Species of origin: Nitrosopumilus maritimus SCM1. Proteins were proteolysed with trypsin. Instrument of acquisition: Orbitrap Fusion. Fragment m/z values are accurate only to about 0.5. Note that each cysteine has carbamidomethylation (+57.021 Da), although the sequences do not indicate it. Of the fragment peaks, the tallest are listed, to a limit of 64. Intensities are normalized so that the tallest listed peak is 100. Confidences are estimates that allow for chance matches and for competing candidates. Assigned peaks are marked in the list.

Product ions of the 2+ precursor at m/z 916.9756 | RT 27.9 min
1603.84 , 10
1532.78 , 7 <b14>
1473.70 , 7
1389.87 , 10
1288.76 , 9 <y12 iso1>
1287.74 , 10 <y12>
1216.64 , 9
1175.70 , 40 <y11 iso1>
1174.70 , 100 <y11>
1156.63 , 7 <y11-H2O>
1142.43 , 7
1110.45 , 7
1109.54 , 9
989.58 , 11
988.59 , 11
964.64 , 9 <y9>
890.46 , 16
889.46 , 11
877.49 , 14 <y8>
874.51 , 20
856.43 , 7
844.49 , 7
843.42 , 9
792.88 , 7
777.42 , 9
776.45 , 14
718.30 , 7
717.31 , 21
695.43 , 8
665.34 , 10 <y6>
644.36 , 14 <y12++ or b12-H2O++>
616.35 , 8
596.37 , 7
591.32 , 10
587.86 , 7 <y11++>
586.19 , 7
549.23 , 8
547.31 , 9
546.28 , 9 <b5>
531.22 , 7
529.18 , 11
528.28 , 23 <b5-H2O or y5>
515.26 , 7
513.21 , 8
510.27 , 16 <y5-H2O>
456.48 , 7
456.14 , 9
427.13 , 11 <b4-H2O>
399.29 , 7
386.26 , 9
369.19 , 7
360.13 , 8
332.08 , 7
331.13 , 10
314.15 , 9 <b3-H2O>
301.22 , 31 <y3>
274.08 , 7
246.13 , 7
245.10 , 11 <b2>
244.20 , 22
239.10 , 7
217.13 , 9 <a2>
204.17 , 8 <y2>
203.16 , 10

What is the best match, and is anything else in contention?
DESITLPLSPDHNIPGK, probability 99%

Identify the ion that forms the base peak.
For m/z 1174.70, the assignment is y11: the last 11 residues (PLSPDHNIPGK), charge 1+.

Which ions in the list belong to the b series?
b2, b5 and b14.

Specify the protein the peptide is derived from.
Uncharacterized protein (Nmar_1770, A9A3W6), residues 93 to 109.